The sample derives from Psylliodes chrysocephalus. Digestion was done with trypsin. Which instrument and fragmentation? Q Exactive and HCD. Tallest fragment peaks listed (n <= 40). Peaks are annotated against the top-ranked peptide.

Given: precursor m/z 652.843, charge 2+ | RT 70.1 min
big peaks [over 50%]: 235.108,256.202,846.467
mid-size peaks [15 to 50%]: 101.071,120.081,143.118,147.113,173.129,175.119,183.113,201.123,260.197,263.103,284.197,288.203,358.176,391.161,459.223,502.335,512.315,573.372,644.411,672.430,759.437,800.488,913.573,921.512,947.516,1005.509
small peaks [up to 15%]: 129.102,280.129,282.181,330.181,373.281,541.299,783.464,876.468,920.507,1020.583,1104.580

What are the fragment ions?
- 846.47: y8
- 101.07: imm Q
- 759.44: y7
- 947.52: y9
- 459.22: b4
- 644.41: y6
- 573.37: y5
- 358.18: b3
- 120.08: imm F
- 502.34: y4
- 175.12: y1
- 288.20: y2
- 330.18: a3

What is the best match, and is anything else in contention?
[Gln->pyro-Glu]-QFVTSDAATIIR, 90%
Probably mixed in: DFQLQADIILK (2+), giving y1 147.11, y2 260.20, b2 263.10, y3 373.28, b3 391.16, y6 672.43, y7 800.49, y8 913.57